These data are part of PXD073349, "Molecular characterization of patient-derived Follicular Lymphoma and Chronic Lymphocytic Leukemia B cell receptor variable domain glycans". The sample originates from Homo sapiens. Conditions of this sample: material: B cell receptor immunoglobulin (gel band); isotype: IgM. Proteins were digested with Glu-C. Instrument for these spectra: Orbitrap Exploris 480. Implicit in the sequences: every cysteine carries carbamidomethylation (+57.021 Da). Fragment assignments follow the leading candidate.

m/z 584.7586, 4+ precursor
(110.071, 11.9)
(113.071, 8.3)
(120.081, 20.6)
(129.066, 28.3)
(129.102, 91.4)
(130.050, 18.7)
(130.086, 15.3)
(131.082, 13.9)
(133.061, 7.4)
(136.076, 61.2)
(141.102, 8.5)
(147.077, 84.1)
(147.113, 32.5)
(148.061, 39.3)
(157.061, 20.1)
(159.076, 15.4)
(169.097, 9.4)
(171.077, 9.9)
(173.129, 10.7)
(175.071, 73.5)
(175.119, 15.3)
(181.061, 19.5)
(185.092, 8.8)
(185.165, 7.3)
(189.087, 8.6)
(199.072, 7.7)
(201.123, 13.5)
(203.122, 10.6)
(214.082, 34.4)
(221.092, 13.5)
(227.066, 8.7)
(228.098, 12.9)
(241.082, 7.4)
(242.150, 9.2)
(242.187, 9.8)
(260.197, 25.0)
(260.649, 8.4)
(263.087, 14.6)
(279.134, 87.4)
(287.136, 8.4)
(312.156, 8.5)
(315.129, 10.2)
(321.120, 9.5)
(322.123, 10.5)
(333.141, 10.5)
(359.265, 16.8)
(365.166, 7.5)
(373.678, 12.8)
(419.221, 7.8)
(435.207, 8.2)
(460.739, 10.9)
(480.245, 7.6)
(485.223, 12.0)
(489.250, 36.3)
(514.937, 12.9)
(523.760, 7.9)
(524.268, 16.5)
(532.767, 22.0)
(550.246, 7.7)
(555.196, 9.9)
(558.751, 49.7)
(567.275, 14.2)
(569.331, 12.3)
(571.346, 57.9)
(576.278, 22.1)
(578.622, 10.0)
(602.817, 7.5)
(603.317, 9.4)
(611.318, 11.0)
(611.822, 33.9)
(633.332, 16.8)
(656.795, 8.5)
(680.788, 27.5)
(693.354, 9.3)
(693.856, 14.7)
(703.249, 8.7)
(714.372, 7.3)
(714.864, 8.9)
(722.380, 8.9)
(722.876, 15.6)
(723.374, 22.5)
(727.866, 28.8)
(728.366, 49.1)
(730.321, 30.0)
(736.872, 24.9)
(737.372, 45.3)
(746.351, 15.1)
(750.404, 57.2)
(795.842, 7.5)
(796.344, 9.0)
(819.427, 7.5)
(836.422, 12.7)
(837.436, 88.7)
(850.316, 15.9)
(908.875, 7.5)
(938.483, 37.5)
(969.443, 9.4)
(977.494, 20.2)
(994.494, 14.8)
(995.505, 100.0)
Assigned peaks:
148.061  y1 +E
263.087  y2 +D
555.196  y4 +YE
558.751  y8++
680.788  y10++ +ED
730.321  y11++ +V
795.842  y12++ +M
242.187  b2 +LK
746.351  b6
373.678  b6++
130.050  y1-H2O
333.141  y5-H2O++
908.875  y14-NH3++
365.166  b6-NH3++
136.076  Imm-Y
796.344  y12++ iso1
Potential peptides:
- LKNM[+15.9949]QDMVEDYRNKYEDE 0.90
Mods: oxidation on M4
Explained intensity: 16%
Bonds covered: 8 of 17
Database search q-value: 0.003
Measured neutral mass: 2335.005 Da
Residues the ladder does not order: L1-K2, N3-D6, E9-D10, Y11-K14, Y15-E16